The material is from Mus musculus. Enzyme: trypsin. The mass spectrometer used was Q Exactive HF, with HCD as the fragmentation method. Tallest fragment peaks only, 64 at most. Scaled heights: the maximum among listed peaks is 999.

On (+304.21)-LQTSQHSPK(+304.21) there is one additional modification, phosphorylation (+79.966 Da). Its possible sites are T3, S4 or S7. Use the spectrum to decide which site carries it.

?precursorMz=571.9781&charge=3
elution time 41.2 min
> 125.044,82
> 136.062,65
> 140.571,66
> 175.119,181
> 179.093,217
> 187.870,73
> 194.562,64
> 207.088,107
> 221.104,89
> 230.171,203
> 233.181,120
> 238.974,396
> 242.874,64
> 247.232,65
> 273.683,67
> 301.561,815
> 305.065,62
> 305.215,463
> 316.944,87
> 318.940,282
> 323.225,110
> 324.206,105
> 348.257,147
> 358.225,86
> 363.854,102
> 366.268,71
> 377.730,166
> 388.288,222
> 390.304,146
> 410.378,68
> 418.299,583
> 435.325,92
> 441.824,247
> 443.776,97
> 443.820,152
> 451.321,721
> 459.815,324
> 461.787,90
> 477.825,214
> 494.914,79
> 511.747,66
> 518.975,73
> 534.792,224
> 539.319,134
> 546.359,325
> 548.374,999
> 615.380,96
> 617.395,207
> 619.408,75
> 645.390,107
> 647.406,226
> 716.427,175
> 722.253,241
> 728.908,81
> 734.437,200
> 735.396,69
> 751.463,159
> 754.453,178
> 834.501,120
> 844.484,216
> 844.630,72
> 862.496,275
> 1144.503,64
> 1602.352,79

Looking at b4 at 734.437 and b5 at 862.496, the match is with S7, not with S4. Checked against b3 at 647.406, b4 at 734.437 and b5 at 862.496: S7 fits, no fit for T3. S7 bears the modification, and the peptide is (+304.21)-LQTSQHS(+79.97)PK(+304.21).

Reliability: confident, 99%
Ions assigned: 305.07 internal HS(+79.97) | 305.22 cleaved tag | 377.73 y4-H3PO4 2+ | 390.30 a1 | 418.30 b1 | 451.32 y1 | 534.79 b7-H3PO4 2+ | 539.32 p-H3PO4 3+ | 546.36 b2 | 548.37 y2 | 617.40 y3-H3PO4 | 619.41 a3 | 647.41 b3 | 716.43 b4-H2O | 734.44 b4 | 754.45 y4-H3PO4 | 834.50 a5 | 844.48 b5-H2O | 862.50 b5